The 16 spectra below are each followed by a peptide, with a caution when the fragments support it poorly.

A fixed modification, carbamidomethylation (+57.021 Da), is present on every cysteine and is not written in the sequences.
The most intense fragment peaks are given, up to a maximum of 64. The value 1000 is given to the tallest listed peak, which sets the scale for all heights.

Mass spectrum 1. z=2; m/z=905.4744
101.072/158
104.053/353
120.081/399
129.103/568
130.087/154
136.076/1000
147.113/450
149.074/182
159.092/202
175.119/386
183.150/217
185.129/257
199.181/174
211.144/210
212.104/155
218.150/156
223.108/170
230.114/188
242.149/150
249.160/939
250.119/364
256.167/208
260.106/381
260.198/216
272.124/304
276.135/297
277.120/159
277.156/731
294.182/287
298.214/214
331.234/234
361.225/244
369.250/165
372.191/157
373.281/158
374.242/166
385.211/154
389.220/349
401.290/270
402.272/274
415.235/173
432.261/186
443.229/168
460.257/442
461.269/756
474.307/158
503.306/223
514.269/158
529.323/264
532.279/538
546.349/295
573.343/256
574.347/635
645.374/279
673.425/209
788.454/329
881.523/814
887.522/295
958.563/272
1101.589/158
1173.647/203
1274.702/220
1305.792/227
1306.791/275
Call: YLMQTSQAVDVISGGIK
Probability: 99%
Mass error: +0.0 ppm
Protein: Carboxypeptidase s (NCU11129, A7UWJ0)
Fragment assignments:
* 101.07 = immonium Q
* 104.05 = immonium M
* 129.10 = y1-H2O+
* 130.09 = y1-NH3+
* 136.08 = immonium Y
* 147.11 = y1+
* 249.16 = a2+
* 260.20 = y2+
* 277.16 = b2+
* 374.24 = y4+
* 385.21 = int AVDV
* 461.27 = y5+
* 673.43 = y7+
* 788.45 = y8+
* 887.52 = y9+
* 958.56 = y10+
* 1173.65 = y12+
* 1274.70 = y13+

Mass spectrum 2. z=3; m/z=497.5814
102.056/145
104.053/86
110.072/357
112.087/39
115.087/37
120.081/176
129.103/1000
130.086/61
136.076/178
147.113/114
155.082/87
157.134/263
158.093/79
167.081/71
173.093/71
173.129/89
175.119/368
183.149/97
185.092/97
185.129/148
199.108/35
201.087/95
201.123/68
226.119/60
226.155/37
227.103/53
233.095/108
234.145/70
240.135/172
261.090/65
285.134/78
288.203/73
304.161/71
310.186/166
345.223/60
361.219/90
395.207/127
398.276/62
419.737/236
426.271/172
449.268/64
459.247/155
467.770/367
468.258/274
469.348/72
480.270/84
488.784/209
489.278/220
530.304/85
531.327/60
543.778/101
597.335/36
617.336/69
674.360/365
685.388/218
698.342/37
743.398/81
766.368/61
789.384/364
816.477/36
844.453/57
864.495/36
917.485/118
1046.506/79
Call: LAEMEKDGSGQGLR
Probability: 99%
Mass error: +1.9 ppm
Protein: DUF1014 domain-containing protein (NCU07666, V5INC8)
Fragment assignments:
* 102.06 = immonium E
* 104.05 = immonium M
* 112.09 = immonium R-NH3
* 157.13 = a2+
* 158.09 = y1-NH3+
* 175.12 = y1+
* 185.13 = b2+
* 288.20 = y2+
* 345.22 = y3+
* 459.25 = y9++
* 530.30 = y5+
* 617.34 = y6+
* 674.36 = y7+
* 789.38 = y8+
* 917.49 = y9+
* 1046.51 = y10+

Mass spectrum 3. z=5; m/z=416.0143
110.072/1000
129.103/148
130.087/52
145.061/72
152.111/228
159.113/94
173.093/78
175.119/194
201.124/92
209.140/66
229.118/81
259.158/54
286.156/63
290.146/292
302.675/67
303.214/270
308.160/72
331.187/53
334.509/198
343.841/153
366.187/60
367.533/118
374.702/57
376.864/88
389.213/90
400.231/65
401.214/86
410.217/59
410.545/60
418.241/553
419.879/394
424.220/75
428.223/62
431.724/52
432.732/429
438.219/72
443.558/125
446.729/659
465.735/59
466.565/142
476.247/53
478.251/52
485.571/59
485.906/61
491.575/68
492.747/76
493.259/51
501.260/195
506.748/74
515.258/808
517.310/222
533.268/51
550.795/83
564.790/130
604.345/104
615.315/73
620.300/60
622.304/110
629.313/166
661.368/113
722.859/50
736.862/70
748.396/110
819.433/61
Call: NRGSRPSHHVEASGSVDRK
Probability: 99%
Mass error: -0.9 ppm
Protein: 40S ribosomal protein S19 (NCU07826, Q7SBD8)
Fragment assignments:
* 110.07 = immonium H
* 129.10 = y1-H2O+
* 130.09 = y1-NH3+
* 145.06 = int GS
* 152.11 = y2++
* 201.12 = int VE-CO
* 229.12 = int VE
* 259.16 = y4++
* 286.16 = b5++
* 302.68 = y5++
* 303.21 = y2+
* 331.19 = y6++
* 343.84 = b9+++
* 366.19 = y7-NH3++
* 374.70 = y7++
* 376.86 = b10+++
* 400.23 = y3-H2O+
* 401.21 = y3-NH3+
* 410.22 = y8++
* 418.24 = y3+
* 419.88 = b11+++
* 428.22 = int SRPS
* 438.22 = b8-NH3++
* 443.56 = b12+++
* 446.73 = b8++
* 465.74 = y9-H2O++
* 478.25 = int RPSH
* 491.58 = b14+++
* 506.75 = b9-NH3++
* 515.26 = b9++
* 517.31 = y4+
* 564.79 = b10++
* 604.35 = y5+
* 629.31 = b11++
* 661.37 = y6+
* 736.86 = b14++
* 748.40 = y7+
* 819.43 = y8+

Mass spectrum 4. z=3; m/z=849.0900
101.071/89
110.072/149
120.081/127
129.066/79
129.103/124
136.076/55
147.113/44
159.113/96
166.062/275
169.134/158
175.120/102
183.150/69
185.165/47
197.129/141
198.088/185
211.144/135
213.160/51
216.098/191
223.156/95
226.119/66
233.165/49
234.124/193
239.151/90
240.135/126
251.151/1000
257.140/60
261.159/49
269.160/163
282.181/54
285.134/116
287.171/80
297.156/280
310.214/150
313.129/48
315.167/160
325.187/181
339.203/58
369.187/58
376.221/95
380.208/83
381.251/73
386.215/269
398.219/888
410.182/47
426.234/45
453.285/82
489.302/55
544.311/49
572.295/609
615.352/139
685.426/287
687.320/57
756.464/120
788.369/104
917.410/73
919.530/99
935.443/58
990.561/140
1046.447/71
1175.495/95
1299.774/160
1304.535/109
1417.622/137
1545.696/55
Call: GASVIFTPVQKLEEEETDWPNR
Probability: 99%
Mass error: -0.6 ppm
Protein: ATP-dependent 6-phosphofructokinase (emp-3, Q7SI23)
Fragment assignments:
* 101.07 = a2+
* 120.08 = immonium F
* 129.07 = b2+
* 175.12 = y1+
* 198.09 = b3-H2O+
* 216.10 = b3+
* 287.17 = a4+
* 297.16 = b4-H2O+
* 315.17 = b4+
* 325.19 = int PVQ
* 369.19 = y3-NH3+
* 386.22 = y3+
* 426.23 = int TPVQ
* 453.29 = int PVQK
* 572.30 = y4+
* 687.32 = y5+
* 788.37 = y6+
* 917.41 = y7+
* 935.44 = y15++
* 1046.45 = y8+
* 1175.50 = y9+
* 1304.54 = y10+
* 1417.62 = y11+

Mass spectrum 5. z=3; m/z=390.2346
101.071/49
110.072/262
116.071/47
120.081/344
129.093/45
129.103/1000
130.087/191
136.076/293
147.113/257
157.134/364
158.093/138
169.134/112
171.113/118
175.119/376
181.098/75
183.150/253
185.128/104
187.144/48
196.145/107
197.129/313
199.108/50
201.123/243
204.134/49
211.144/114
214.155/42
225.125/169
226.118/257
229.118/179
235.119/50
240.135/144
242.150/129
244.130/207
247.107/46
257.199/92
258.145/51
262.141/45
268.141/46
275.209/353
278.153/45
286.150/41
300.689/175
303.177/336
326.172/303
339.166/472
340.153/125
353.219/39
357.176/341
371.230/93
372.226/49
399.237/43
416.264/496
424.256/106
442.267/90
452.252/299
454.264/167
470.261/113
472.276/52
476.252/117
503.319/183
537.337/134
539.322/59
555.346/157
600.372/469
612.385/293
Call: QLDLVPLDKK
Probability: 99%
Mass error: -3.7 ppm
Protein: Eukaryotic translation initiation factor 3 subunit B (prt-1, Q7S464)
Fragment assignments:
* 101.07 = a1+
* 129.10 = y1-H2O+
* 130.09 = y1-NH3+
* 147.11 = y1+
* 214.16 = a2+
* 225.13 = b2-NH3+
* 242.15 = b2+
* 257.20 = y2-H2O+
* 275.21 = y2+
* 300.69 = y5++
* 326.17 = int PLD
* 339.17 = b3-H2O+
* 340.15 = b3-NH3+
* 357.18 = b3+
* 372.23 = y3-H2O+
* 442.27 = a4+
* 452.25 = b4-H2O+
* 454.26 = int PLDK
* 470.26 = b4+
* 503.32 = y4+
* 600.37 = y5+

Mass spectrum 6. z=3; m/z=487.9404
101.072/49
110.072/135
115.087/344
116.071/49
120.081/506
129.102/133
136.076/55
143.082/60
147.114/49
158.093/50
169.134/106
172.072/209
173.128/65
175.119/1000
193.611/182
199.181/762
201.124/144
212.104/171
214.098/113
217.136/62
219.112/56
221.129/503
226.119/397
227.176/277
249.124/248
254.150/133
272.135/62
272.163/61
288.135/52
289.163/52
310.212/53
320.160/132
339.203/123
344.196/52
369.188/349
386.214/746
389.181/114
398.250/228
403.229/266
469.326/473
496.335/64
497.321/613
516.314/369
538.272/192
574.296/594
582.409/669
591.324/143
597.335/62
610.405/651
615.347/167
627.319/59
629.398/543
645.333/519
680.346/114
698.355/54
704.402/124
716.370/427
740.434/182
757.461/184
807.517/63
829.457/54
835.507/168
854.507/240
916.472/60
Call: LLTFASLAASTPNR
Probability: 99%
Mass error: +0.4 ppm
Protein: Eukaryotic translation initiation factor 3 subunit M (NCU02813, Q7SEK1)
Fragment assignments:
* 120.08 = immonium F
* 158.09 = y1-NH3+
* 175.12 = y1+
* 193.61 = y3++
* 199.18 = a2+
* 227.18 = b2+
* 254.15 = int ASL-H2O
* 272.14 = y2-NH3+
* 272.16 = int ASL
* 289.16 = y2+
* 310.21 = b3-H2O+
* 320.16 = int TFA
* 369.19 = y3-NH3+
* 386.21 = y3+
* 574.30 = y5+
* 615.35 = b6-H2O+
* 627.32 = y6-H2O+
* 645.33 = y6+
* 698.36 = y7-H2O+
* 716.37 = y7+
* 829.46 = y8+

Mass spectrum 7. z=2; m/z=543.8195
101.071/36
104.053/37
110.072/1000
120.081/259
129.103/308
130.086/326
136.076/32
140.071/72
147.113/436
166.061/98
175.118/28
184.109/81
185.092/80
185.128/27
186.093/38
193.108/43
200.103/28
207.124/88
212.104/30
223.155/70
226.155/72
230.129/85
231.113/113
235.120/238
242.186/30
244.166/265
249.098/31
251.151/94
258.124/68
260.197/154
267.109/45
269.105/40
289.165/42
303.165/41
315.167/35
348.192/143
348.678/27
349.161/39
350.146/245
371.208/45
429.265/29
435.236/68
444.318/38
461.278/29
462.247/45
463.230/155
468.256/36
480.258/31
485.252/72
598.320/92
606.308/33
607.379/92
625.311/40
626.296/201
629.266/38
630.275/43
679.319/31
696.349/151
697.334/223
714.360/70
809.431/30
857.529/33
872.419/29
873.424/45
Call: QTHLYALLK
Probability: 99%
Mass error: +1.0 ppm
Protein: 2,3-bisphosphoglycerate-independent phosphoglycerate mutase (emp-6, Q7S5B2)
Fragment assignments:
* 101.07 = a1+
* 110.07 = immonium H
* 129.10 = y1-H2O+
* 130.09 = y1-NH3+
* 136.08 = immonium Y
* 147.11 = y1+
* 185.13 = int AL
* 212.10 = b2-H2O+
* 223.16 = int HL-CO
* 242.19 = y2-H2O+
* 251.15 = int HL
* 260.20 = y2+
* 348.19 = int LYA
* 348.68 = b6-H2O++
* 349.16 = b3-H2O+
* 350.15 = b3-NH3+
* 429.27 = y7++
* 444.32 = y4+
* 461.28 = int LYAL
* 462.25 = b4-H2O+
* 463.23 = b4-NH3+
* 480.26 = b4+
* 485.25 = int HLYA
* 607.38 = y5+
* 625.31 = b5-H2O+
* 626.30 = b5-NH3+
* 696.35 = b6-H2O+
* 697.33 = b6-NH3+
* 714.36 = b6+
* 809.43 = b7-H2O+
* 857.53 = y7+

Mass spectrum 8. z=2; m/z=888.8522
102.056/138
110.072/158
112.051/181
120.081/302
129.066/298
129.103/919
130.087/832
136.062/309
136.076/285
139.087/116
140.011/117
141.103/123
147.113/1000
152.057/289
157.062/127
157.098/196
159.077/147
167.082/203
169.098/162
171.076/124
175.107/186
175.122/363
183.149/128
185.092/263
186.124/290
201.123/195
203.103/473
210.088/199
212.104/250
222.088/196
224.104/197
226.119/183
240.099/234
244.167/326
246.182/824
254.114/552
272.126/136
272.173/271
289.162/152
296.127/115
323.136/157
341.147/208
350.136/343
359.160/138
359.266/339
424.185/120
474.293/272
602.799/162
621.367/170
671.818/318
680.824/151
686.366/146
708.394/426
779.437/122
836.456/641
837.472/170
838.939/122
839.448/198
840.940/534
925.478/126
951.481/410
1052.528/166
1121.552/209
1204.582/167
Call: TTS(ph)STS(ph)TDGASFDIVK
Probability: 45%
Next best: TTSS(ph)TS(ph)TDGASFDIVK (20%); TTS(ph)ST(ph)STDGASFDIVK (10%); TTSST(ph)S(ph)TDGASFDIVK (5%)
The site of the modification is ambiguous.
Protein: Translation initiation factor eIF2B subunit alpha (NCU04344, Q7RX32)
Fragment assignments for the leading candidate:
* 120.08 = immonium F
* 129.10 = y1-H2O+
* 130.09 = y1-NH3+
* 147.11 = y1+
* 175.11 = a2+
* 185.09 = b2-H2O+
* 203.10 = b2+
* 246.18 = y2+
* 272.13 = b3-H3PO4+
* 350.14 = int SFD
* 359.16 = b4-H3PO4+
* 359.27 = y3+
* 474.29 = y4+
* 621.37 = y5+
* 708.39 = y6+
* 779.44 = y7+
* 836.46 = y8+
* 951.48 = y9+
* 1052.53 = y10+
* 1121.55 = y11-H3PO4+

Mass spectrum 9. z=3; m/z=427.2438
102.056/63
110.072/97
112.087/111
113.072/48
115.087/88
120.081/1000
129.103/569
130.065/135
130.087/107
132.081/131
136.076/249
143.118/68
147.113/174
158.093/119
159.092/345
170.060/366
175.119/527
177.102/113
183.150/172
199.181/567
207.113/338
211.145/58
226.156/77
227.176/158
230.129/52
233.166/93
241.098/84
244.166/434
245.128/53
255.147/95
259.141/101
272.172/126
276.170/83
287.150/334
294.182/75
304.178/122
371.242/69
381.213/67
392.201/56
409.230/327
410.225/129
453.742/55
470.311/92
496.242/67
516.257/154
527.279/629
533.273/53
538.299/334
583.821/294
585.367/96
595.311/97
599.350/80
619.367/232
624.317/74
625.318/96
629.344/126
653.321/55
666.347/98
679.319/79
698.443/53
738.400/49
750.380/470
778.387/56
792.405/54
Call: LLFRPDYVTR
Probability: 99%
Mass error: +0.9 ppm
Protein: Transmembrane protein (NCU03263, Q7SEG5)
Fragment assignments:
* 112.09 = immonium R-NH3
* 120.08 = immonium F
* 136.08 = immonium Y
* 158.09 = y1-NH3+
* 175.12 = y1+
* 199.18 = a2+
* 227.18 = b2+
* 259.14 = y2-NH3+
* 276.17 = y2+
* 304.18 = int FR
* 453.74 = y7++
* 516.26 = int FRPD
* 527.28 = y8++
* 538.30 = y4+
* 583.82 = y9++
* 653.32 = y5+
* 750.38 = y6+

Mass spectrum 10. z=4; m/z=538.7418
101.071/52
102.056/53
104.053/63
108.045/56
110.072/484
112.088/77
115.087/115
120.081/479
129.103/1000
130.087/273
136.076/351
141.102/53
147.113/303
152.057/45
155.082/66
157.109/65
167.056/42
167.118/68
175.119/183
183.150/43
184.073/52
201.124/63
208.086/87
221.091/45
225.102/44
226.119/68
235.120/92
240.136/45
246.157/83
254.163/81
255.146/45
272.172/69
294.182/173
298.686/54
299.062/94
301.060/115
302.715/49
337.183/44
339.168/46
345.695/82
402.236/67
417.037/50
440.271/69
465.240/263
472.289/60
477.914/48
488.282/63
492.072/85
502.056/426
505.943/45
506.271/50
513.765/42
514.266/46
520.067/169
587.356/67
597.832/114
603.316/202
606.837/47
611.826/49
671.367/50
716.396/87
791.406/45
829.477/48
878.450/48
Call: KMPGAGGHY(ph)SAHSSTMSLPR
Probability: 65%
Next best: KMPGAGGHYS(ph)AHSSTMSLPR (20%)
The site of the modification is ambiguous.
Protein: Rho GTPase activator (NCU00196, U9W393)
Fragment assignments for the leading candidate:
* 104.05 = immonium M
* 110.07 = immonium H
* 112.09 = immonium R-NH3
* 136.08 = immonium Y
* 157.11 = y1-H2O+
* 175.12 = y1+
* 254.16 = y2-H2O+
* 255.15 = y2-NH3+
* 272.17 = y2+
* 339.17 = y9+++
* 472.29 = y4+
* 791.41 = y7+
* 878.45 = y8+

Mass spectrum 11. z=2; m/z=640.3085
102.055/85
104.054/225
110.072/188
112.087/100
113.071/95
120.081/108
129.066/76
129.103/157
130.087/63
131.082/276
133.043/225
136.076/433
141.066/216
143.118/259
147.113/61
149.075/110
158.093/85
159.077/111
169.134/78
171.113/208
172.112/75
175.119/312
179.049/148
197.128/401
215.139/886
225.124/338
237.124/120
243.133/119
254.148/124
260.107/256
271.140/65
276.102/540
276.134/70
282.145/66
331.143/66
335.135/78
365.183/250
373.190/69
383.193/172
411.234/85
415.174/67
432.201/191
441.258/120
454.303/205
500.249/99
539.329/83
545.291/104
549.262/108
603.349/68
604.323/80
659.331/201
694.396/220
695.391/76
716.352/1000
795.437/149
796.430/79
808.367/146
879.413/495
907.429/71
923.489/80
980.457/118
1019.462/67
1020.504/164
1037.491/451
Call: MQLVMQGTTDR
Probability: 90%
Mass error: -2.8 ppm
Protein: PTAB (ff-1, Q7RWZ1)
Fragment assignments:
* 104.05 = immonium M
* 112.09 = immonium R-NH3
* 158.09 = y1-NH3+
* 175.12 = y1+
* 260.11 = b2+
* 373.19 = b3+
* 549.26 = y5+
* 808.37 = y7+
* 907.43 = y8+
* 1020.50 = y9+

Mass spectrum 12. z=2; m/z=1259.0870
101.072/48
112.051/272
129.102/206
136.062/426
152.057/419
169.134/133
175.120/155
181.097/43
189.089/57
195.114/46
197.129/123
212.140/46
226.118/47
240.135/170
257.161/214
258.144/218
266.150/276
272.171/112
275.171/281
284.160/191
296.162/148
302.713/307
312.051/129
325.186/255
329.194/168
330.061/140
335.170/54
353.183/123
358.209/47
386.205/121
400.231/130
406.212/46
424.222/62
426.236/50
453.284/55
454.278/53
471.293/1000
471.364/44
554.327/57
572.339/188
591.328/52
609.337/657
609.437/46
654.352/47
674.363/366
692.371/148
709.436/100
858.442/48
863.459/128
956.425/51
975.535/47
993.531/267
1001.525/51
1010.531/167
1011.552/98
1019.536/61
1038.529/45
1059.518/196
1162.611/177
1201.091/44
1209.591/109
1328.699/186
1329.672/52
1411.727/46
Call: TSLPPASAGKT(ph)PS(ph)PTTYQTPVQK
Probability: 70%
Next best: TS(ph)LPPASAGKTPS(ph)PTTYQTPVQK (10%); T(ph)SLPPASAGKTPS(ph)PTTYQTPVQK (5%)
The site of the modification is ambiguous.
Protein: Coronin (crn, Q7RXM4)
Fragment assignments for the leading candidate:
* 101.07 = immonium Q
* 129.10 = y1-H2O+
* 189.09 = b2+
* 257.16 = y2-H2O+
* 258.14 = y2-NH3+
* 266.15 = int PPA
* 275.17 = y2+
* 284.16 = b3-H2O+
* 325.19 = int PVQ
* 353.18 = int PPAS
* 424.22 = int PPASA
* 426.24 = int QTPV
* 453.28 = y4-H2O+
* 471.29 = y4+
* 554.33 = y5-H2O+
* 572.34 = y5+
* 654.35 = b7+
* 863.46 = y7+
* 993.53 = b11-H3PO4+
* 1059.52 = y20-H3PO4++
* 1162.61 = y10+
* 1328.70 = y12-H3PO4+

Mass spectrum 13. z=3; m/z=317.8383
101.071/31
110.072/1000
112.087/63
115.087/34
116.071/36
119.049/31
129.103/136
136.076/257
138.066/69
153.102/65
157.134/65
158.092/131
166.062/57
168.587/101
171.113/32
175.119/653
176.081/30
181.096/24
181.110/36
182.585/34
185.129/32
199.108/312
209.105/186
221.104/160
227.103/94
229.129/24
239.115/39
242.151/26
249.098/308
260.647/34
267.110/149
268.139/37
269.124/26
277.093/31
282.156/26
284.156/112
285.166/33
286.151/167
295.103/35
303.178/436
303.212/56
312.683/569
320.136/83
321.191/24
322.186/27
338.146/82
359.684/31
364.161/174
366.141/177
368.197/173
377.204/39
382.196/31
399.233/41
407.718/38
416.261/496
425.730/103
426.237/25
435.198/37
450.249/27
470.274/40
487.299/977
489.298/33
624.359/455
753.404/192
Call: TPEHALQR
Probability: 99%
Mass error: -0.3 ppm
Protein: Probable pyridoxal 5'-phosphate synthase subunit pdx-1 (pdx-1, Q9C1K6)
Fragment assignments:
* 101.07 = immonium Q
* 110.07 = immonium H
* 112.09 = immonium R-NH3
* 157.13 = int AL-CO
* 158.09 = y1-NH3+
* 171.11 = a2+
* 175.12 = y1+
* 181.10 = b2-H2O+
* 181.11 = int HA-CO
* 185.13 = int AL
* 199.11 = b2+
* 209.11 = int HA
* 227.10 = int PE
* 239.12 = int EH-CO
* 242.15 = int LQ
* 249.10 = int EH-H2O
* 267.11 = int EH
* 284.16 = y7+++
* 285.17 = y2-H2O+
* 286.15 = y2-NH3+
* 303.18 = y2+
* 312.68 = y5++
* 320.14 = int EHA-H2O
* 322.19 = int HAL
* 338.15 = int EHA
* 364.16 = int PEH
* 368.20 = y6-H2O++
* 377.20 = y6++
* 399.23 = y3-NH3+
* 416.26 = y3+
* 425.73 = y7++
* 435.20 = int PEHA
* 450.25 = int HALQ
* 470.27 = y4-NH3+
* 487.30 = y4+
* 624.36 = y5+
* 753.40 = y6+

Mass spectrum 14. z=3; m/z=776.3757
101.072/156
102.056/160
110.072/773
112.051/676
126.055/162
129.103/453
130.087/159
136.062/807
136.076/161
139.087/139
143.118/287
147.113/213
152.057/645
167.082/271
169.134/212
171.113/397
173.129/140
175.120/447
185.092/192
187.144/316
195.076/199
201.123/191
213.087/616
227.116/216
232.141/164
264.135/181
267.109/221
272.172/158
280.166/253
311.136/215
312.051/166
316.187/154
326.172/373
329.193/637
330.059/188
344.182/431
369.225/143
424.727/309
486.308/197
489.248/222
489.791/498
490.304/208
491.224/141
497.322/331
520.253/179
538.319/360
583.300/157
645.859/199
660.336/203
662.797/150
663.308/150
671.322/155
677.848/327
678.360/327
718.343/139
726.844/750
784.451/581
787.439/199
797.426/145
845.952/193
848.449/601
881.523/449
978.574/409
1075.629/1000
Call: (ac)-STIM(ox)ASS(ph)PTHTPPPSTVPRPK
Probability: 45%
Next best: (ac)-STIM(ox)ASSPTHT(ph)PPPSTVPRPK (15%); (ac)-STIM(ox)AS(ph)SPTHTPPPSTVPRPK (15%); (ac)-STIM(ox)ASSPT(ph)HTPPPSTVPRPK (10%)
The site of the modification is ambiguous.
Protein: Glc8 protein (NCU08859, V5ILS5)
Fragment assignments for the leading candidate:
* 102.06 = a1+
* 110.07 = immonium H
* 129.10 = y1-H2O+
* 130.09 = y1-NH3+
* 147.11 = y1+
* 213.09 = b2-H2O+
* 316.19 = a3+
* 326.17 = b3-H2O+
* 344.18 = b3+
* 489.79 = y9++
* 491.22 = b4+
* 497.32 = y4+
* 538.32 = y10++
* 881.52 = y8+
* 978.57 = y9+
* 1075.63 = y10+

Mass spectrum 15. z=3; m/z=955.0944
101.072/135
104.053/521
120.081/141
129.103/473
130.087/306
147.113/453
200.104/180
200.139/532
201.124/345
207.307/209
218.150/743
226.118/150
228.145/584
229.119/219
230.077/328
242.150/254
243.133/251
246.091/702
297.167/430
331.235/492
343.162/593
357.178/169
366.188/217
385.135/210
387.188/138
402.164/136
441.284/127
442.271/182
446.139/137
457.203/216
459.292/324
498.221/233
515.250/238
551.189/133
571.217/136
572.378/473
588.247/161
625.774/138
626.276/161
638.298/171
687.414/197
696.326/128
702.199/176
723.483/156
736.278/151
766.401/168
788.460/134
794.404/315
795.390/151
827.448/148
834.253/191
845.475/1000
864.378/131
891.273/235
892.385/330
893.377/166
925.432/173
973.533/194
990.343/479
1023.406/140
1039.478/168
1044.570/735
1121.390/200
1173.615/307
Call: RAS(ph)S(ph)SANGVMNINDLEAQGTDLQIAK
Probability: 55%
Next best: RAS(ph)SS(ph)ANGVMNINDLEAQGTDLQIAK (40%); RASS(ph)S(ph)ANGVMNINDLEAQGTDLQIAK (5%)
The site of the modification is ambiguous.
Protein: DUF6699 domain-containing protein (NCU05498, Q7S6U1)
Fragment assignments for the leading candidate:
* 101.07 = immonium Q
* 104.05 = immonium M
* 129.10 = y1-H2O+
* 130.09 = y1-NH3+
* 147.11 = y1+
* 200.10 = int AQ
* 200.14 = y2-H2O+
* 201.12 = y2-NH3+
* 218.15 = y2+
* 228.15 = b2+
* 229.12 = int DL
* 230.08 = int ND
* 242.15 = int LQ
* 243.13 = int LE
* 246.09 = int MN
* 297.17 = b3-H3PO4+
* 331.24 = y3+
* 343.16 = int IND
* 357.18 = int DLQ
* 387.19 = int GTDL
* 402.16 = int QGTD
* 441.28 = y4-H2O+
* 442.27 = y4-NH3+
* 446.14 = b8++
* 457.20 = int NIND
* 459.29 = y4+
* 551.19 = b5-H3PO4+
* 572.38 = y5+
* 625.77 = b12-H3PO4++
* 626.28 = b12-H3PO4++ M+1
* 687.41 = y6+
* 702.20 = b6-H2O+
* 736.28 = b7-H3PO4+
* 788.46 = y7+
* 834.25 = b7+
* 845.48 = y8+
* 891.27 = b8+
* 973.53 = y9+
* 990.34 = b9+
* 1023.41 = b10-H3PO4+
* 1044.57 = y10+
* 1121.39 = b10+
* 1173.62 = y11+

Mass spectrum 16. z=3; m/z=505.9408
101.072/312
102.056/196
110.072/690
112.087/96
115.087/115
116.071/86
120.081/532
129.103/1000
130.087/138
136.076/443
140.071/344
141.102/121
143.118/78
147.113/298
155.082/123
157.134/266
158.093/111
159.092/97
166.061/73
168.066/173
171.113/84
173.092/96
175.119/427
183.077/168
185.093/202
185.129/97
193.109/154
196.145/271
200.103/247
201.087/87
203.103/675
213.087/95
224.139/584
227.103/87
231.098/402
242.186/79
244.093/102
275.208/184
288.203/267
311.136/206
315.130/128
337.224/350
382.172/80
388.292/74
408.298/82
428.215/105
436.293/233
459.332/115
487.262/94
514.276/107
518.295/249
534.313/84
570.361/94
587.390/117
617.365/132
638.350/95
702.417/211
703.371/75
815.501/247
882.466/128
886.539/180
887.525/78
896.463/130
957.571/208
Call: TEEAQAALDQALKK
Probability: 99%
Mass error: +4.3 ppm
Protein: Coatomer subunit epsilon (NCU01002, Q1K8E3)
Fragment assignments:
* 101.07 = immonium Q
* 102.06 = immonium E
* 129.10 = y1-H2O+
* 130.09 = y1-NH3+
* 147.11 = y1+
* 203.10 = a2+
* 213.09 = b2-H2O+
* 231.10 = b2+
* 275.21 = y2+
* 315.13 = int DQA
* 388.29 = y3+
* 428.22 = int ALDQ
* 459.33 = y4+
* 534.31 = y10-H2O++
* 570.36 = y5-NH3+
* 587.39 = y5+
* 702.42 = y6+
* 815.50 = y7+
* 886.54 = y8+
* 957.57 = y9+

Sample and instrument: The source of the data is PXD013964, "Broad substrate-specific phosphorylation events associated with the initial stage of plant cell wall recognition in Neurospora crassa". Species of origin: Neurospora crassa. The enzyme used for digestion was trypsin. Spectrometer: Q Exactive.